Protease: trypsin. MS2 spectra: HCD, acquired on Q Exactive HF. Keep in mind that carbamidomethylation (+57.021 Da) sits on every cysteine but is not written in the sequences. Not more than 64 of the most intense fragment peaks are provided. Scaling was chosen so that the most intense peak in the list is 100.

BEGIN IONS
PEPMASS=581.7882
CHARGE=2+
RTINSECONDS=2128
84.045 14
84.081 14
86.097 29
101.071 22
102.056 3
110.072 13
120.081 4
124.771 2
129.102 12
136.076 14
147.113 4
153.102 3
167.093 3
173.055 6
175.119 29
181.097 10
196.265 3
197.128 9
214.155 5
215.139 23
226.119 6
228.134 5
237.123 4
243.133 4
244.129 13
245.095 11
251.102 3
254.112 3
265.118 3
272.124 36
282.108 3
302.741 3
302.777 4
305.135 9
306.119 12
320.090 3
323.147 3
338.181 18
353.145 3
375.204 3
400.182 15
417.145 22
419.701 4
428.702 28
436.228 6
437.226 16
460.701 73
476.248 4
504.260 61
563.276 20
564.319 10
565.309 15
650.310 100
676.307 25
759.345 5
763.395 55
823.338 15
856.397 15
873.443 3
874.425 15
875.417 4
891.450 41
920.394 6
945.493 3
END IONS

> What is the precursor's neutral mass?
By the relation M = (m/z − 1.00728) × 2, M is 1161.562 Da.

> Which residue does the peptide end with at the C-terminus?
Residue: arginine (R).

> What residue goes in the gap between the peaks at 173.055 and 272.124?
A residue mass of 99.068, that of valine (V), matches the observed gap of 99.069.

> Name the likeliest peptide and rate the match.
DGVQISSTAER (prob. 99%)

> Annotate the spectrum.
y6 650.31, y7 763.40, y8 891.45, b3 272.12, y1 175.12, immonium L/I 86.10, immonium Q 101.07, y5 563.28, y8-H2O 2+ 437.23, b4 400.18, y8-NH3 874.43, immonium E-H2O 84.05, a3 244.13, b2 173.06, internal VQ 228.13, y4 476.25, immonium E 102.06, y8-H2O 873.44, b3-H2O 254.11

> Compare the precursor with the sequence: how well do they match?
The deviation from the calculated m/z of 581.7886 is -0.6 ppm.

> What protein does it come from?
Titin (sls, Q9I7U4), residues 507 to 517.